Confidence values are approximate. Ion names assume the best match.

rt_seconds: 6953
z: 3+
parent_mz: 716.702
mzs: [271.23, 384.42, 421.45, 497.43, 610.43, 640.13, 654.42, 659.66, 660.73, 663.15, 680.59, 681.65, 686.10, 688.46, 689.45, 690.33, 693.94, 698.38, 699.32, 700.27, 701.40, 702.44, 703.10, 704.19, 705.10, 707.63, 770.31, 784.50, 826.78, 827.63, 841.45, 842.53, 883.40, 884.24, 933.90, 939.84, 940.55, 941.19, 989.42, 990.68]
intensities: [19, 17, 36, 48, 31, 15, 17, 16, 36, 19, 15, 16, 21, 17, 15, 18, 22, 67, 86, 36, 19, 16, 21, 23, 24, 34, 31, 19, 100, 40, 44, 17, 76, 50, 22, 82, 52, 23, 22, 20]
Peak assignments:
b3: 271.23
b4: 384.42
y7^2: 421.45
b5: 497.43
b6: 610.43
b13^2: 654.42
b14-H2O^2: 693.94
b14^2: 703.10
y14^2: 770.31
y15^2: 826.78
y7: 841.45
y7 isotope: 842.53
y16^2: 883.40
y17^2: 939.84
y18^2: 989.42
Matches:
#1 GNVLIIDENGPGKPPD[Carbamidomethyl]DNVK, less likely
#2 GNVLIIDENGPGKPPDD[Carbamidomethyl]NVK, less likely
Neutral mass: 2147.084 Da

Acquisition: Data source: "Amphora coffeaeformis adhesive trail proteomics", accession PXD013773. Organism(s): Amphora coffeiformis. The study identifies the proteins of the adhesive trails secreted by the gliding fouling diatom Amphora coffeaeformis. Adhesive material was analysed crude or as a gel-filtration-purified high-molecular-weight (HMW) component, either native or deglycosylated with anhydrous HF, by GeLC-MS/MS, with each gel lane cut into slices. The digesting enzyme was trypsin. Fragmentation technique: CID. Fragment m/z values are accurate only to about 0.5.